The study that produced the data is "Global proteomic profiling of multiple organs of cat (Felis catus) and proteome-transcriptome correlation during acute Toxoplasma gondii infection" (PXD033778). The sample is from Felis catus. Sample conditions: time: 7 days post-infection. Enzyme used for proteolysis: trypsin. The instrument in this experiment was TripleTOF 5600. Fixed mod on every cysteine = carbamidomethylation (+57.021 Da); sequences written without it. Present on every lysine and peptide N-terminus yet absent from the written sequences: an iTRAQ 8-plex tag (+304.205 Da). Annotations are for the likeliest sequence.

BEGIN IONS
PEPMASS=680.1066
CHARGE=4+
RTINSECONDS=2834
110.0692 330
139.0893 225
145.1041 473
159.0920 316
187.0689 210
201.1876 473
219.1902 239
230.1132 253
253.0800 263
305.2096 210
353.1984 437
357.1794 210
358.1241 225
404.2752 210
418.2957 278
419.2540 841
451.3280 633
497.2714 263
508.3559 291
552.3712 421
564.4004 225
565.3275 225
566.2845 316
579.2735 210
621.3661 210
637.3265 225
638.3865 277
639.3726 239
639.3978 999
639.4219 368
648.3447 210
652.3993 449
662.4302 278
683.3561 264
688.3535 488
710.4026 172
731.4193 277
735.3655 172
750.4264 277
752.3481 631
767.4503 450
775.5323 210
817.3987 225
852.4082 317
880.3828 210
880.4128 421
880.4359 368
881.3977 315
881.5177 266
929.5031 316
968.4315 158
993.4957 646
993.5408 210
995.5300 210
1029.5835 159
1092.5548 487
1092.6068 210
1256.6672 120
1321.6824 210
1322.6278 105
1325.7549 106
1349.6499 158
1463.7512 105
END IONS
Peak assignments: 639.3978 y3 | 419.2540 b1 | 993.4957 b6 | 752.3481 b4 | 688.3535 b4-CH4SO | 1092.5548 b7 | 767.4503 y4 | 552.3712 y2 | 880.4128 b5 | 566.2845 b2 | 750.4264 y4-NH3 | 637.3265 b3 | 305.2096 intact tag | 1349.6499 b9
Best match: NM(ox)ADQIVQEICSQIQSTK
Confidence: 99%
Molecular formula: C99[13C]14H193N31[15N]2O39S2 | Precursor error: -0.5 ppm | Share of listed intensity explained: 34% | Bond coverage: 11 of 17 | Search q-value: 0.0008 | Protein's organism: Felis catus | Residues the ladder does not order: Q8-E9, I10-I14, T17-K18